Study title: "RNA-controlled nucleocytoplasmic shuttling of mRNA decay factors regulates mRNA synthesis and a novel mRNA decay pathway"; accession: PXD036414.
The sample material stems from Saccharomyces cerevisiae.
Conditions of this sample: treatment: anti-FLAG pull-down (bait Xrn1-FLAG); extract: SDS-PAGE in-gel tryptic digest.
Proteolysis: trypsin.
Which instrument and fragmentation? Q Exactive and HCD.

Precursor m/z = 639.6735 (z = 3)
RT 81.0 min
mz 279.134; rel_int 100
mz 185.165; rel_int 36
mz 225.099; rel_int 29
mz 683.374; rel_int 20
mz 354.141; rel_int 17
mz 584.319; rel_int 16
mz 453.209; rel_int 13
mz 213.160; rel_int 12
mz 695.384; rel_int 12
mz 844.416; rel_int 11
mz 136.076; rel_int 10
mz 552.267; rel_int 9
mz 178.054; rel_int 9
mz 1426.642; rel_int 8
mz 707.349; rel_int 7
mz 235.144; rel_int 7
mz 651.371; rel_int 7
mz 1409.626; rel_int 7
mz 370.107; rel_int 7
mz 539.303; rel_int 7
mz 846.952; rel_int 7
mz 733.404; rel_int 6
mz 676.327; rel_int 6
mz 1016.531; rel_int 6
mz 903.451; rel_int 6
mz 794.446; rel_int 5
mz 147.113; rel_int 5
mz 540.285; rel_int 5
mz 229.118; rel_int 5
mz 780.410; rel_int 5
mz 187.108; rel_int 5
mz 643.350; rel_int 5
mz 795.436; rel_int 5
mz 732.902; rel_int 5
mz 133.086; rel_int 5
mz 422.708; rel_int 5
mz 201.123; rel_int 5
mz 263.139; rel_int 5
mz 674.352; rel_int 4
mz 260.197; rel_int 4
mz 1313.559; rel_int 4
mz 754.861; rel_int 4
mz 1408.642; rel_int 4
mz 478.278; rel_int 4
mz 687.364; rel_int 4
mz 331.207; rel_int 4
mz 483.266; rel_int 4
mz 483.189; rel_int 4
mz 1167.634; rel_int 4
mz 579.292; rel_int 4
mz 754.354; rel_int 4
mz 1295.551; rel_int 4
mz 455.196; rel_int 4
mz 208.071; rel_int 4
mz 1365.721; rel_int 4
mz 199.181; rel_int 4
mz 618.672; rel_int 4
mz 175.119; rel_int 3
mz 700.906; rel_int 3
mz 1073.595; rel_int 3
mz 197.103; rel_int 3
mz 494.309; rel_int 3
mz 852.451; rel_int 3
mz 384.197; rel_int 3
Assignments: 175.119 (y1) | 197.103 (a2) | 225.099 (b2) | 354.141 (b3) | 422.708 (y7²⁺) | 453.209 (b4) | 579.292 (y5) | 584.319 (y10²⁺) | 643.350 (y6-CH4SO) | 651.371 (y12-CH4SO²⁺) | 683.374 (y12²⁺) | 700.906 (y13-CH4SO²⁺) | 707.349 (y6) | 732.902 (y13²⁺) | 733.404 (y13²⁺+i) | 780.410 (y7-CH4SO) | 844.416 (y7) | 846.952 (y15²⁺) | 1073.595 (b10) | 1167.634 (y10) | 1365.721 (y12)
Putative peptide: SHEVVPTPLIHQISGM(ox)R, secure
Modified residues: oxidation on M16; Chemical formula: C83H137N25O25S; Theoretical neutral mass: 1915.9938 Da; Mass error: +2.5 ppm; Backbone bonds with an ion: 9 of 16; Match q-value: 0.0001